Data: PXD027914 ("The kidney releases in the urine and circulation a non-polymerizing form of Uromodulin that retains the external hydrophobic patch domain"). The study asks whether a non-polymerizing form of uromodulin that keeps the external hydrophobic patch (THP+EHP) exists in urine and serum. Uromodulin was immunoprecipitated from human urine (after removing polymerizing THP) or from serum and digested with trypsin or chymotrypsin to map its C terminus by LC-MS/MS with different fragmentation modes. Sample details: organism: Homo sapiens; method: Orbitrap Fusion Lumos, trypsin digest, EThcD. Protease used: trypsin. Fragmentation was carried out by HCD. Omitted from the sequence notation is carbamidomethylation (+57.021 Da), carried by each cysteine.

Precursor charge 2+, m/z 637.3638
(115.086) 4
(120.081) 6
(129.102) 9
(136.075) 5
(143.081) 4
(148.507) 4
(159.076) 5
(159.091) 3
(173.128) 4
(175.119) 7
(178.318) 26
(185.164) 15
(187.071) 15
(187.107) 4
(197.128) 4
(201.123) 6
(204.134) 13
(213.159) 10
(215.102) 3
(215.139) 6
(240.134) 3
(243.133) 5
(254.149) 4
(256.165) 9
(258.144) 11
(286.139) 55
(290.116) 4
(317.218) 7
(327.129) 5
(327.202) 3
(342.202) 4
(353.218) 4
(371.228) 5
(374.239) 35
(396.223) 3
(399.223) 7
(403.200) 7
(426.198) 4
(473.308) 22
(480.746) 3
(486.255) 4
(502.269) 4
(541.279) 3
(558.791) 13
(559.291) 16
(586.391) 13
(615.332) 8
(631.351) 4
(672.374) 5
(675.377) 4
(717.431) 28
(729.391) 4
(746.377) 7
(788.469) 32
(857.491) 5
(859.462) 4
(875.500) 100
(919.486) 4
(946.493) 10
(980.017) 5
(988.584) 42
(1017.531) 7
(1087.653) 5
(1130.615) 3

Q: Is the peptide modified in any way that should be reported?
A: No reportable modification.

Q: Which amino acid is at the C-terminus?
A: Lysine, written K.

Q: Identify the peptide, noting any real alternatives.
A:
#1 ADVLSAMLVGLGK (99%)

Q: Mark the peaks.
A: y(1)-H2O = 129.102; a(2) = 159.076; internal LS-CO = 173.128; internal VL-CO = 185.164; b(2) = 187.071; y(2)-NH3 = 187.107; internal LS = 201.123; y(2) = 204.134; internal VL = 213.159; internal DV = 215.102; a(3) = 258.144; b(3) = 286.139; internal SAM = 290.116; y(3) = 317.218; internal VGLG = 327.202; a(4) = 371.228; y(4) = 374.239; b(4) = 399.223; internal LSAM = 403.200; y(5) = 473.308; b(5) = 486.255; y(6) = 586.391; y(7) = 717.431; y(8) = 788.469; y(9)-H2O = 857.491; y(9) = 875.500; y(10) = 988.584; y(11) = 1087.653